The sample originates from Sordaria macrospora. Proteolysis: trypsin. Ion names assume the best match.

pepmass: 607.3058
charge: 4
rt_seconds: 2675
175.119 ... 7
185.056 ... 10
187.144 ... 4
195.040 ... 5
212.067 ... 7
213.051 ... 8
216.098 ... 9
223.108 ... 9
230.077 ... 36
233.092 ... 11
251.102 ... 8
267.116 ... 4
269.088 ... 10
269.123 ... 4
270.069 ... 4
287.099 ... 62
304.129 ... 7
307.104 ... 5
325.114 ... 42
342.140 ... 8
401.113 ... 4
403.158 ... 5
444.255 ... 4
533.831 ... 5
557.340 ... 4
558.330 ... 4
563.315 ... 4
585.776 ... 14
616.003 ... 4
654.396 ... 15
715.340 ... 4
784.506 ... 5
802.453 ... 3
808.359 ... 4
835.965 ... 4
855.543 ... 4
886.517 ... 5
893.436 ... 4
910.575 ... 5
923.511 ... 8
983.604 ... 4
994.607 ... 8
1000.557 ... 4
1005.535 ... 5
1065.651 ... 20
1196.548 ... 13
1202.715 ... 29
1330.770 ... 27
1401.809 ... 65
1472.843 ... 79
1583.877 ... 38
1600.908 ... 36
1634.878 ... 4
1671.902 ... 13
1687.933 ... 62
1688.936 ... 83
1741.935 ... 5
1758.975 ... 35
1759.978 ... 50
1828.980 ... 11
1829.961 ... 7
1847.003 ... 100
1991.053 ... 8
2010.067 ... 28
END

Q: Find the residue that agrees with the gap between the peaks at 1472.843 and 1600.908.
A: The gap amounts to 128.065; the matching residue is glutamine (Q) at residue mass 128.059.

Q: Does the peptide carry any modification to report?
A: No, none.

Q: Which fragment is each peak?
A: 1688.94 -> y16 M+1, 1472.84 -> y14, 1401.81 -> y13, 1687.93 -> y16, 287.10 -> b3, 1759.98 -> y17 M+1, 1583.88 -> y15-NH3, 230.08 -> b2, 1600.91 -> y15, 1758.98 -> y17, 1202.72 -> y11, 1330.77 -> y12, 1065.65 -> y10, 654.40 -> y6, 233.09 -> int(YS-H2O), 1828.98 -> y18-NH3, 269.09 -> b3-H2O, 223.11 -> int(YS-CO), 216.10 -> int(SQ), 1991.05 -> y19-H2O, 994.61 -> y9, 251.10 -> int(YS), 923.51 -> y18^2+, 213.05 -> b2-NH3, 175.12 -> y1, 212.07 -> b2-H2O, 1741.94 -> y17-NH3, 563.32 -> y16^3+, 401.11 -> b4-NH3, 444.26 -> y12^3+, 270.07 -> b3-NH3, 557.34 -> y5, 616.00 -> y18^3+, 835.97 -> y16-NH3^2+

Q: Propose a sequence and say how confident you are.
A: DNGMYSASQAAQHAALRPPLATR
Certainty: 0.98

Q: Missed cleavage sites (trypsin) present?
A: There are none.

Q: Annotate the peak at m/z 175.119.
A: The annotation at m/z 175.119 is y1, which stands for the last residue (R), charge 1+.

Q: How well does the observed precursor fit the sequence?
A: Against the calculated m/z of 607.3053, the error is +0.8 ppm.

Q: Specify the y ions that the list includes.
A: y1, y5, y6, y9, y10, y11, y12, y13, y14, y15, y16, y17 and y18.